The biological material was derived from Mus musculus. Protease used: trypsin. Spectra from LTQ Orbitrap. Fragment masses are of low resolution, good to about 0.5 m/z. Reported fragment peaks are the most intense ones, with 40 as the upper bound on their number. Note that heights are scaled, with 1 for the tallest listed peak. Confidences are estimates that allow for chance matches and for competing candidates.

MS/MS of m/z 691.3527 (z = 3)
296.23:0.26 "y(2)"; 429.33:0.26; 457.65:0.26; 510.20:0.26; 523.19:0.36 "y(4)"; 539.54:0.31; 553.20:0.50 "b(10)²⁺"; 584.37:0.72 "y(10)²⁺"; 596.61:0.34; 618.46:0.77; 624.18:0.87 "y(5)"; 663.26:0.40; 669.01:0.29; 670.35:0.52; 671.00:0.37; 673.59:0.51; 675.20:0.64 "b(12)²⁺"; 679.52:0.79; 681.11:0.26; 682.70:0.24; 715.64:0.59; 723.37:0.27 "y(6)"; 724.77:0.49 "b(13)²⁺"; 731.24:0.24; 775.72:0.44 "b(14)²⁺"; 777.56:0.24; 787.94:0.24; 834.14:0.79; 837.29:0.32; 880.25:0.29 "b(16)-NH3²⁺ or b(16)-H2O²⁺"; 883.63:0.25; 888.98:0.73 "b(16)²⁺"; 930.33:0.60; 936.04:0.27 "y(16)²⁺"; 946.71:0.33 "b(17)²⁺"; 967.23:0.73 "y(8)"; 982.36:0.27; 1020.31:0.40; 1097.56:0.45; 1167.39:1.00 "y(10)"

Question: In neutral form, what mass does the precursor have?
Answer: 2071.036 Da, calculated as (m/z − 1.00728) × 3.

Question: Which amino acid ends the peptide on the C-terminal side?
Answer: R, arginine.

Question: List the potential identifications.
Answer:
1. SNPVHEIQSLDEVTNLDR[Label:13C(6)], secure, 99%

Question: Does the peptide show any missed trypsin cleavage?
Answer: None present.

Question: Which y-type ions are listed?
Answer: y2, y4, y5, y6, y8, y10 and y16.

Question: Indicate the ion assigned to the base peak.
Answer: m/z 1167.39 is due to y(10), that is, the last 10 residues (SLDEVTNLDR), charge 1+.